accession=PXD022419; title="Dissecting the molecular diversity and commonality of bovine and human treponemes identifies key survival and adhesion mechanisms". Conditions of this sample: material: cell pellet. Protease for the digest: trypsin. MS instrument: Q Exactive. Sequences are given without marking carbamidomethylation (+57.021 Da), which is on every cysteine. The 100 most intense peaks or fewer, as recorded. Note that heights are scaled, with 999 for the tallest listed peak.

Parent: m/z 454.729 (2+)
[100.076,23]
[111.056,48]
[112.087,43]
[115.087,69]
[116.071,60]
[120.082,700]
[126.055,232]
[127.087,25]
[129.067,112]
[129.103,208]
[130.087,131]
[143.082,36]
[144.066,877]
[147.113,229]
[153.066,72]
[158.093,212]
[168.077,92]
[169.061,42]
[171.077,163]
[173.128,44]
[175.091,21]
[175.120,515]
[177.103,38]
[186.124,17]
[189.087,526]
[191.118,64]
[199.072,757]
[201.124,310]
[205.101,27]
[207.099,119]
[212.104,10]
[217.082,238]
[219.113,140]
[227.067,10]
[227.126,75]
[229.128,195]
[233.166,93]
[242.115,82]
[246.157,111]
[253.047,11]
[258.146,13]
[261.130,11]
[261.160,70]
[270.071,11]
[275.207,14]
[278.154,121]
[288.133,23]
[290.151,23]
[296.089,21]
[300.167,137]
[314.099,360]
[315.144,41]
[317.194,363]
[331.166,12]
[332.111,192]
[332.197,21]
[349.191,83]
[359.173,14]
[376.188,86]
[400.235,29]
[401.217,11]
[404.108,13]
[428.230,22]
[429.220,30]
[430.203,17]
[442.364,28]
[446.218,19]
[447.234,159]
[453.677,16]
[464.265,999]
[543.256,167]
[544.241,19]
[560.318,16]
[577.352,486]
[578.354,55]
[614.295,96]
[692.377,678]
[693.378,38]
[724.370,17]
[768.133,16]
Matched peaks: {"112.087": "R-NH3 immonium", "115.087": "int. AA-CO", "120.082": "F immonium", "143.082": "int. AA", "158.093": "y(1)-NH3", "175.120": "y(1)", "189.087": "a(2)", "191.118": "int. FA-CO", "199.072": "b(2)-H2O", "217.082": "b(2)", "219.113": "int. FA", "229.128": "y(2)-NH3", "233.166": "int. IF-CO", "246.157": "y(2)", "261.160": "int. IF", "290.151": "int. FAA", "300.167": "y(3)-NH3", "314.099": "b(3)-H2O", "317.194": "y(3)", "332.111": "b(3)", "332.197": "int. IFA", "376.188": "int. DIF", "446.218": "parent-NH3²⁺", "447.234": "y(4)-NH3", "464.265": "y(4)", "560.318": "y(5)-NH3", "577.352": "y(5)", "578.354": "y(5) 13C", "692.377": "y(6)", "693.378": "y(6) 13C"}
Putative peptide: DTDIFAAR, high
Modified residues: none
Share of listed intensity explained: 65%
Bond coverage: 6 of 7
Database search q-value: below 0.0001
Protein match: Electron transport complex, RnfABCDGE type, G subunit (rnfG, A0A0B7GRV7)
Residues: 290-297
Precursor neutral mass: 907.443 Da
Residues the ladder does not order: D1-T2